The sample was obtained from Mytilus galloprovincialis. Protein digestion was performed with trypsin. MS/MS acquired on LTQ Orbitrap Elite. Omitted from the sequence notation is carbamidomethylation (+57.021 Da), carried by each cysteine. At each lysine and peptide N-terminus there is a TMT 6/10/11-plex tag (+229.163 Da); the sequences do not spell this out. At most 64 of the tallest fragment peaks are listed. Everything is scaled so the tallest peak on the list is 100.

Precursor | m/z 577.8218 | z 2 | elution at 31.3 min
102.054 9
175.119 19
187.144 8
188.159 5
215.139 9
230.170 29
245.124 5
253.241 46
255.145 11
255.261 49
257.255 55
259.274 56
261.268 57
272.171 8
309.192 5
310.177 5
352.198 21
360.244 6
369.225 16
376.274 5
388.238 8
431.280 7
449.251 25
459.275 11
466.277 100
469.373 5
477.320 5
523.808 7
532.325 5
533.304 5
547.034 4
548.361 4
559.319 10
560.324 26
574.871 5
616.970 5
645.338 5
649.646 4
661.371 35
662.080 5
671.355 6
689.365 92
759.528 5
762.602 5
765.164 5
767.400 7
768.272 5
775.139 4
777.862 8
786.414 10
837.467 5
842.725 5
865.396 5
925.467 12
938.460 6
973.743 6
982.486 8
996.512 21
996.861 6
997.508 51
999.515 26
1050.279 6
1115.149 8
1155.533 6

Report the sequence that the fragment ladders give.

A precursor at m/z 577.8218 with charge 2+ means a neutral mass of 1153.629 Da.

y ladder, read from the C-terminal end, beginning with water plus a proton (19.018):
y1 175.119: +156.101 = R
y2 272.171: +97.052 = P
y3 369.225: +97.054 = P
y4 466.277: +97.052 = P
y ion 767.400: +301.123 = a gap consistent with D + W
From: last y ion; to: whole peptide (MH+); difference: 387.24 = a gap consistent with A + S, or G + T, after taking off the terminal +229.16

b ions in order from the N-terminus, measured from a proton (1.007):
b2 388.238: +387.231 = a gap consistent with A + S, or G + T, after taking off the terminal +229.16
b3 459.275: +71.037 = A
b4 560.324: +101.049 = T
b5 689.365: +129.041 = E
b6 786.414: +97.049 = P
MH+ minus water minus the last b ion: 350.21 = residues not identified by this step

So far the sequence reads [387.231 Da]ATEPPPR, with masses in place of the unread parts.

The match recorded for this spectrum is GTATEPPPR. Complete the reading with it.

387.231 Da is (+229.16)-GT, whose residues add up to 387.232.
Calculated mass 1153.629 Da; observed 1153.629 Da.

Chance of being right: 99%
Ions assigned: 175.119 -> y1, 272.171 -> y2, 369.225 -> y3, 466.277 -> y4, 767.400 -> y7, 388.238 -> b2, 459.275 -> b3, 560.324 -> b4, 689.365 -> b5, 786.414 -> b6, 255.145 -> y2-NH3, 352.198 -> y3-NH3, 449.251 -> y4-NH3, 671.355 -> b5-H2O, 360.244 -> a2, 431.280 -> a3, 532.325 -> a4, 661.371 -> a5, 102.054 -> imm E, 230.170 -> intact tag